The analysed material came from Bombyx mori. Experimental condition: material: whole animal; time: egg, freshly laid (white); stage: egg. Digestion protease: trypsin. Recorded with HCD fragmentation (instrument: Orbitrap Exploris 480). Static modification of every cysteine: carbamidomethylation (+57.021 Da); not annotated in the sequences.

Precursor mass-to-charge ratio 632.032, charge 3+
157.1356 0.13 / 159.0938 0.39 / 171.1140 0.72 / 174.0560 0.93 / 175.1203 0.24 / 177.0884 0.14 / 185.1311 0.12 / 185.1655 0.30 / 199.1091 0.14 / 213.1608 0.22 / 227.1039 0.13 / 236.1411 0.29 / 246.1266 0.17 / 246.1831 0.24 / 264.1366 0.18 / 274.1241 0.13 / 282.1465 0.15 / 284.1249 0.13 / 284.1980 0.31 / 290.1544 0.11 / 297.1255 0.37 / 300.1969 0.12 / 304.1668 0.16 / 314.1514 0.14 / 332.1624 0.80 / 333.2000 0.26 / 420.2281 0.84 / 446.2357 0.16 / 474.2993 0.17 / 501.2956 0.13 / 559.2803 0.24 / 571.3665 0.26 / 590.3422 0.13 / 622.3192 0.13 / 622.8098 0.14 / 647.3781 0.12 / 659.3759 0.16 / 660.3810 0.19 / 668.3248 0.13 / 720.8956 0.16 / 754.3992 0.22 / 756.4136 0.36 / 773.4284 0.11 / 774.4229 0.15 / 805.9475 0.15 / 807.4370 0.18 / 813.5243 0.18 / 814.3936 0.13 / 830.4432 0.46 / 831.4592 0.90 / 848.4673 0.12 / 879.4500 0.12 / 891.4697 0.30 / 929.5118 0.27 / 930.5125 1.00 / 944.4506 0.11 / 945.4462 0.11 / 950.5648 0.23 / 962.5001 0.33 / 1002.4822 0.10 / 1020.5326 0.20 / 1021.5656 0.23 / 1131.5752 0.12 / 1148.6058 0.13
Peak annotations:
| m/z | ion |
|---|---|
| 175.12 | y1 |
| 474.30 | y4 |
| 571.37 | y5 |
| 950.56 | y8 |
| 590.34 | y11²⁺ |
| 720.90 | y13²⁺ |
| 756.41 | y14²⁺ |
| 805.95 | y15²⁺ |
| 171.11 | b2 |
| 284.20 | b3 |
| 754.40 | b15²⁺ |
Assignment: VALVAFNSAAHNKPSLVR (0.99)
Elemental formula: C85H140N26O23
Theoretical neutral mass: 1893.0585 Da
Share of listed intensity explained: 18%
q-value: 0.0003
Organism: Bombyx mori
Residues the ladder does not order: V1-A2, F6-N7, S8-A10, H11-K13, L16-V17